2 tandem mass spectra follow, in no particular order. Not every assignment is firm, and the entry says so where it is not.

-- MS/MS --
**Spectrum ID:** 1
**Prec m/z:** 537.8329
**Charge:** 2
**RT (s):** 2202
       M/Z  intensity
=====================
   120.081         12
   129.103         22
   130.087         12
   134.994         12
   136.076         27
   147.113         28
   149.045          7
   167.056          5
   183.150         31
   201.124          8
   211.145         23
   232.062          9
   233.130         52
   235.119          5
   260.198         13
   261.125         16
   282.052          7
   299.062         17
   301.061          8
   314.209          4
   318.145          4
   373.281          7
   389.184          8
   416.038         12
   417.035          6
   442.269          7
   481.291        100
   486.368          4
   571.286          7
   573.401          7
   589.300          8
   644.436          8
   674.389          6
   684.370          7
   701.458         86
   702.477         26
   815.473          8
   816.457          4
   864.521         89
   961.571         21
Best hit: LPYGASILIK - tentative, 50% / LPYGASILLK - tentative, 50%
Peak annotations, taking the likeliest candidate: y1 at 147.11; y2 at 260.20; y3 at 373.28; y4 at 486.37; y5 at 573.40; y6 at 644.44; y7 at 701.46; y8 at 864.52; y9 at 961.57; y9^2+ at 481.29; b2 at 211.15; b6 at 589.30; b8 at 815.47; y1-H2O at 129.10; y1-NH3 at 130.09; y6-NH3^2+ at 314.21; b6-H2O at 571.29; b7-H2O at 684.37; a2 at 183.15; internal SI at 201.12; internal PY-CO at 233.13; internal PY at 261.13; internal PYG at 318.15; internal PYGA at 389.18; imm(Y) at 136.08

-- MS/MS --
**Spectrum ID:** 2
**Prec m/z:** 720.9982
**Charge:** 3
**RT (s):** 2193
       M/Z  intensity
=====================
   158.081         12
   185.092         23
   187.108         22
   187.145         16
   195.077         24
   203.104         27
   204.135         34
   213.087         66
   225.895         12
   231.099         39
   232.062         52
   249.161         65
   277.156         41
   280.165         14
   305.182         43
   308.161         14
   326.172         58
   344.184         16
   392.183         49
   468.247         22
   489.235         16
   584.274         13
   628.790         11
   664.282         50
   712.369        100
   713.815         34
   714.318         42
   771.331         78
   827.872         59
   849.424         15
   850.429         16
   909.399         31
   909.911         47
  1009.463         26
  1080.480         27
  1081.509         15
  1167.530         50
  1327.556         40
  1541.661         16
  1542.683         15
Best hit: ETLYLDVC(cam)SAC(cam)HPFYTGK - tentative, 50% / ETIYLDVC(cam)SAC(cam)HPFYTGK - tentative, 50%
Peak annotations, taking the likeliest candidate: y2 at 204.14; y3 at 305.18; y4 at 468.25; y5^2+ at 308.16; y6 at 712.37; y7 at 849.42; y8 at 1009.46; y9 at 1080.48; y10 at 1167.53; y10^2+ at 584.27; y11 at 1327.56; y11^2+ at 664.28; y12^2+ at 713.82; y13 at 1541.66; y13^2+ at 771.33; y14^2+ at 827.87; y15^2+ at 909.40; b2 at 231.10; b3 at 344.18; y2-NH3 at 187.11; b2-H2O at 213.09; b3-H2O at 326.17; b4-H2O at 489.24; a2 at 203.10; internal LY-CO at 249.16; internal LY at 277.16; internal YLD at 392.18; y12^2+ isotope at 714.32; y7 isotope at 850.43

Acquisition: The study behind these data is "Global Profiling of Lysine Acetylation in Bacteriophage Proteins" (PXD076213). Protease used: trypsin. Tandem mass spectra were obtained on Q Exactive HF by means of HCD fragmentation.